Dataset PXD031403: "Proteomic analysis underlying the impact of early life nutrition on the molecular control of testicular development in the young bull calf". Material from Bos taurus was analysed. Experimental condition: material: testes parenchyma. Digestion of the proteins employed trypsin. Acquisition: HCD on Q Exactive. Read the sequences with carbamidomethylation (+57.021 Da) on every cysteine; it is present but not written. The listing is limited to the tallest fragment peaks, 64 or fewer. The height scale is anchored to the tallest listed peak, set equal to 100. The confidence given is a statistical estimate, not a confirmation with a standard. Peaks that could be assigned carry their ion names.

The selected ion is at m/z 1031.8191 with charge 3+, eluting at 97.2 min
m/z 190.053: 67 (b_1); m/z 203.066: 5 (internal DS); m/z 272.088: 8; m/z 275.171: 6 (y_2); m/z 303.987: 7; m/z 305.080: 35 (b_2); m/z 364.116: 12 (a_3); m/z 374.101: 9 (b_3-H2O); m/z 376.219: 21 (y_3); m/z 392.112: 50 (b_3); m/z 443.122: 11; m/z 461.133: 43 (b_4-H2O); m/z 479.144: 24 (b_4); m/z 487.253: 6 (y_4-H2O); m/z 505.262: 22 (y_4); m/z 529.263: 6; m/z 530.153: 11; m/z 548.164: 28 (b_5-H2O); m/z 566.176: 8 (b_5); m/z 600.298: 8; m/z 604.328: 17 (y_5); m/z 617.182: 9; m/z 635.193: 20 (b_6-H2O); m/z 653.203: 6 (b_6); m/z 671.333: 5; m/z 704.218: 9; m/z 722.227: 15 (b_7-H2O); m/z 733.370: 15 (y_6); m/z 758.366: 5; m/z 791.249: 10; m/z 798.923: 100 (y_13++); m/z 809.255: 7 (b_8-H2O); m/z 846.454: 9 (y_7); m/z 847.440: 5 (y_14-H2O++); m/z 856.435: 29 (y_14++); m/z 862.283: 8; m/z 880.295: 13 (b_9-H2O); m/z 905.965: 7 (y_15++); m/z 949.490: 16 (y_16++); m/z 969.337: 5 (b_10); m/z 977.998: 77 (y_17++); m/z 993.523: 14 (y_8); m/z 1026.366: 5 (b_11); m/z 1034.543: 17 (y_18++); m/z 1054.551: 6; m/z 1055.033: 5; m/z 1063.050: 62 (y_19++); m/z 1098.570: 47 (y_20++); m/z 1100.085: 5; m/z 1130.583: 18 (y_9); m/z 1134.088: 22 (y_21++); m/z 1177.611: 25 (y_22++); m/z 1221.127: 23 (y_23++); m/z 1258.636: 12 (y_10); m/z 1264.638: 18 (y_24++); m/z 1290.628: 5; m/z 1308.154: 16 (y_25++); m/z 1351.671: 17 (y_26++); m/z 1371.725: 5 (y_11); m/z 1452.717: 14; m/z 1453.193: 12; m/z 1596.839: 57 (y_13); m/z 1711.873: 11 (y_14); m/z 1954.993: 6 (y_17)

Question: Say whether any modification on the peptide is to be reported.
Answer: Yes. Mods: acetylation on the N-terminus and oxidation on M1.

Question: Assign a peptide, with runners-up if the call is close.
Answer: (ac)-M(ox)DSSSSSSAAGLGSVDPQLQHFIEVETQK
How sure: firm, 99%
Runners-up: none in contention

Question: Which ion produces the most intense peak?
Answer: The peak at m/z 798.923 comes from y_13++, that is, the last 13 residues (PQLQHFIEVETQK), charge 2+.